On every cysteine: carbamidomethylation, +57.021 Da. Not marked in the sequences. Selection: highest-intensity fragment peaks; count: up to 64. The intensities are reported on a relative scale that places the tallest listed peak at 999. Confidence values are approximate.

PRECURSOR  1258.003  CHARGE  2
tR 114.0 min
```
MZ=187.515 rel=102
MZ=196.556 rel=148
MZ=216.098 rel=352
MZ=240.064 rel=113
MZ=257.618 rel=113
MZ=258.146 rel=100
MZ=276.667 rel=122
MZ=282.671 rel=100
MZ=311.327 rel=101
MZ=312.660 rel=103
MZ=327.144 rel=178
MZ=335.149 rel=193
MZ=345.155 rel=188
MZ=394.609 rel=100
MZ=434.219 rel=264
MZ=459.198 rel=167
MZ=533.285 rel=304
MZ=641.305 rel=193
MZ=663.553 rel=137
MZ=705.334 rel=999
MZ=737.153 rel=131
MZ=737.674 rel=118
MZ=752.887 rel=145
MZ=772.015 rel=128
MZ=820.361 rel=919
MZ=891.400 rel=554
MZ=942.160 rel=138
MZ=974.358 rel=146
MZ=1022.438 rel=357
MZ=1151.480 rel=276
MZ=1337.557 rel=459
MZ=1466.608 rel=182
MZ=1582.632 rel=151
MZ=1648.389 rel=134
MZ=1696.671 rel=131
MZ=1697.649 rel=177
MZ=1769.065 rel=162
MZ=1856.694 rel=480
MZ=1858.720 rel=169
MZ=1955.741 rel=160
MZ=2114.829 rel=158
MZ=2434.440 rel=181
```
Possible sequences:
1. SQWGTVCDDEWEMAN(+0.98)GDVVCR, probability 99%
Modified residues: deamidation on N15 | Chemical formula: C103H151N29O39S3 | Calculated mass: 2513.9886 Da | Bond coverage: 15 of 20 | Source protein: Soluble scavenger receptor cysteine-rich domain-containing protein SSC5D (LOC115573554, A0A671VY82) | Residues: 865-885 | Species: Sparus aurata | Order taken from the database: S1-Q2, W3-G4, G16-D17, C20-R21
What each peak is:
| m/z | ion |
|---|---|
| 335.149 | y2 |
| 434.219 | y3 |
| 533.285 | y4 |
| 705.334 | y6 |
| 820.361 | y7 |
| 891.400 | y8 |
| 1022.438 | y9 |
| 1151.480 | y10 |
| 1337.557 | y11 |
| 1466.608 | y12 |
| 1696.671 | y14 |
| 1856.694 | y15 |
| 1955.741 | y16 |
| 216.098 | b2 |
| 459.198 | b4 |
| 641.305 | b6-H2O |
| 258.146 | GTV internal |
| 327.144 | WGT-H2O internal |
| 345.155 | WGT internal |

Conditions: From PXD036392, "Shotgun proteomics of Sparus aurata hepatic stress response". Sample species: Sparus aurata. The sample: material: liver; trial: net handling; time: 45 days. Enzyme used for proteolysis: trypsin. Instrument of acquisition: Q Exactive.